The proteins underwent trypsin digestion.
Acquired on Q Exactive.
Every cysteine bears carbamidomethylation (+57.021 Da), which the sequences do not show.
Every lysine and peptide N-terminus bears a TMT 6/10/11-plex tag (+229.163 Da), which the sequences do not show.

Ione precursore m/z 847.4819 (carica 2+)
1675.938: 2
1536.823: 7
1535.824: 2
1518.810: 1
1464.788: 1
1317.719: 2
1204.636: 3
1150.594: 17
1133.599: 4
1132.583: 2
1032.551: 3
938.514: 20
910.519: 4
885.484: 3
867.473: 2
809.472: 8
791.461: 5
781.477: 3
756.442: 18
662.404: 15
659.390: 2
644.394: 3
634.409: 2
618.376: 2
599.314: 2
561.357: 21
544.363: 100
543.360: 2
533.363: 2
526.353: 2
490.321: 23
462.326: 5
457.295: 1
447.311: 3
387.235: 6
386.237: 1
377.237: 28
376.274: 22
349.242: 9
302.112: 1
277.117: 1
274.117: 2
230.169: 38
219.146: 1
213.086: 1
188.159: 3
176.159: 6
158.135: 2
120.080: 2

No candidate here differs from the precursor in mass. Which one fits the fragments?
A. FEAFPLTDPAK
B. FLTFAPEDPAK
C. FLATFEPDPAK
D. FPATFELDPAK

(C)
Matched b and y ion counts: 7 for A, 11 for B, 17 for C and 7 for D.

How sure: 99%
Marked peaks: 120.080 immonium F, 213.086 PD internal, 230.169 cleaved tag, 277.117 FE internal, 349.242 a1, 376.274 y1, 377.237 b1, 447.311 y2, 462.326 a2, 490.321 b2, 526.353 y3-H2O, 533.363 a3, 544.363 y3, 561.357 b3, 634.409 a4, 644.394 b4-H2O, 659.390 y4, 662.404 b4, 756.442 y5, 781.477 a5, 791.461 b5-H2O, 809.472 b5, 867.473 y6-H2O, 885.484 y6, 910.519 a6, 938.514 b6, 1032.551 y7, 1132.583 b8-H2O, 1133.599 y8, 1150.594 b8, 1204.636 y9, 1317.719 y10